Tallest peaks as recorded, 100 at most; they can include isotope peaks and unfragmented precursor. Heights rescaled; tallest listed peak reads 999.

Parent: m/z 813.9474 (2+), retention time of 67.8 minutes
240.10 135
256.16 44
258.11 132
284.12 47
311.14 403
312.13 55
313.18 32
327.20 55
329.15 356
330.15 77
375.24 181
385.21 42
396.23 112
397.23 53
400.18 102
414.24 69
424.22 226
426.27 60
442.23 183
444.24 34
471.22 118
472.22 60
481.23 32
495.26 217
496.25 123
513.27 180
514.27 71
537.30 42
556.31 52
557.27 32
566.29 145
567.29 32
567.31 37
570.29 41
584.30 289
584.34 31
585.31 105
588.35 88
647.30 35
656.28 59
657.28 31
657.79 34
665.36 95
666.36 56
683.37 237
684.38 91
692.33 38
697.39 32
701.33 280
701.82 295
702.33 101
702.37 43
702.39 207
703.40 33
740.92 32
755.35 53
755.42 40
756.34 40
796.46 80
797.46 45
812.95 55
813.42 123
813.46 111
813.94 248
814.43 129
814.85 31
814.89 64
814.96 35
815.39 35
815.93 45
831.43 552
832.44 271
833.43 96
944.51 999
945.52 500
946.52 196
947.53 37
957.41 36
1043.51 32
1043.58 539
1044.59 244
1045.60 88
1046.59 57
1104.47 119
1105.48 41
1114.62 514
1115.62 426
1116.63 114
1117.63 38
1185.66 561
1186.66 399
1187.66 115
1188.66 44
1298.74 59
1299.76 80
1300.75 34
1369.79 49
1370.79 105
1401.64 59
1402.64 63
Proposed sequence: EQAIAAVLENNVSLR
Confidence: 0.99
Formula: C69H119N21O24; Monoisotopic mass: 1625.8737 Da; Precursor mass error: +4.0 ppm; Matched intensity: 75%; Order not shown by the fragments: E1-Q2, N11-V12, S13-R15
Fragment matches: y3 = 375.24, y5 = 588.35, y6 = 702.39, y7 = 831.43, y8 = 944.51, y9 = 1043.58, y10 = 1114.62, y11 = 1185.66, y12 = 1298.74, y13 = 1369.79, b2 = 258.11, b3 = 329.15, b4 = 442.23, b5 = 513.27, b6 = 584.30, b7 = 683.37, b8 = 796.46, y6-H2O = 684.38, y14-NH3²⁺ = 740.92, b2-H2O = 240.10, b3-H2O = 311.14, b4-H2O = 424.22, b5-H2O = 495.26, b6-H2O = 566.29, b7-H2O = 665.36, a4 = 414.24, a6 = 556.31, int(AIA) = 256.16, int(AIAA) = 327.20, int(LENN) = 471.22, b3 13C = 330.15, b5-H2O 13C = 496.25, b5 13C = 514.27, b6-H2O 13C = 567.29, b6 13C = 585.31, b7-H2O 13C = 666.36, y6 13C = 703.40, b8 13C = 797.46, y7 13C = 832.44, y7 13C2 = 833.43, y8 13C = 945.52, y8 13C2 = 946.52, y8 13C3 = 947.53, y9 13C = 1044.59, y9 13C2 = 1045.60, y10 13C = 1115.62, y10 13C2 = 1116.63, y10 13C3 = 1117.63, y11 13C = 1186.66, y11 13C2 = 1187.66, y11 13C3 = 1188.66

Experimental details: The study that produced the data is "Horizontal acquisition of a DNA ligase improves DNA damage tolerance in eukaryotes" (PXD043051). The sample analysed here came from Adineta vaga. Sample conditions: material: whole animal soluble protein extract. Digestion protease: trypsin. Recorded on timsTOF Pro.